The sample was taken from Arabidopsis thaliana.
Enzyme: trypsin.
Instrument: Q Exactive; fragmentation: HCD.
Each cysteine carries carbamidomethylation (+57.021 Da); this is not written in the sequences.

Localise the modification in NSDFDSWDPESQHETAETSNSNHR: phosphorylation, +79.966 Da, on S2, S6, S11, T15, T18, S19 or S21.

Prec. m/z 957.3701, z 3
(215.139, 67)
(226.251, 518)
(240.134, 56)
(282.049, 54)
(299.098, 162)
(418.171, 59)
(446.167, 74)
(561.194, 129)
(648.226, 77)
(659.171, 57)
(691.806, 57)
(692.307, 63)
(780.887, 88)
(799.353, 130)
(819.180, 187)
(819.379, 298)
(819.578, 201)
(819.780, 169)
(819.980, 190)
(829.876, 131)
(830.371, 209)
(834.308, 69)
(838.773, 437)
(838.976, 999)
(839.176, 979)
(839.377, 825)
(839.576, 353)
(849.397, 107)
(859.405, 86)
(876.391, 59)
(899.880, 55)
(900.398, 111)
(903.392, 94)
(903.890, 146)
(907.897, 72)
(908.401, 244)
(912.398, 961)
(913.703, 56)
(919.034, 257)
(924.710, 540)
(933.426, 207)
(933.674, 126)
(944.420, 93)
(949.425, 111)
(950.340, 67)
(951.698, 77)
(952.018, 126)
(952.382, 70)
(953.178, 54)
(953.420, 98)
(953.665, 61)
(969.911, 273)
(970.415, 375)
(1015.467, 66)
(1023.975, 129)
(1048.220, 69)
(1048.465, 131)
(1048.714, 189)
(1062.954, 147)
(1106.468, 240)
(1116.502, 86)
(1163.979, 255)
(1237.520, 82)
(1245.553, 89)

Result: site S2, NS(ph)DFDSWDPESQHETAETSNSNHR. Checked against y19++ at 1106.468, y20++ at 1163.979 and y21++ at 1237.520: S2 fits, no fit for S6. S2 accounts for y16++ at 912.398, y17++ at 969.911 and y20++ at 1163.979, which S11 cannot do. Fits S2, not T15: y16++ at 912.398, y17++ at 969.911 and y20++ at 1163.979.

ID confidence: 99%
Ions assigned: 912.40 = y16++ | 924.71 = precursor-H3PO4+++ | 970.42 = y17++ iso1 | 969.91 = y17++ | 1163.98 = y20++ | 1106.47 = y19++ | 299.10 = b3-H3PO4+ | 1062.95 = y18++ | 903.89 = y16-NH3++ | 799.35 = y14++ | 561.19 = b5-H3PO4+ | 903.39 = y16-H2O++ | 944.42 = y8+ | 1245.55 = y11+ | 1116.50 = y10+ | 1237.52 = y21++ | 648.23 = b6-H3PO4+ | 951.70 = precursor-NH3+++ | 446.17 = b4-H3PO4+ | 834.31 = b7-H3PO4+ | 1015.47 = y9+ | 692.31 = y12++ iso1 | 659.17 = b5+ | 691.81 = y12++ | 282.05 = b2+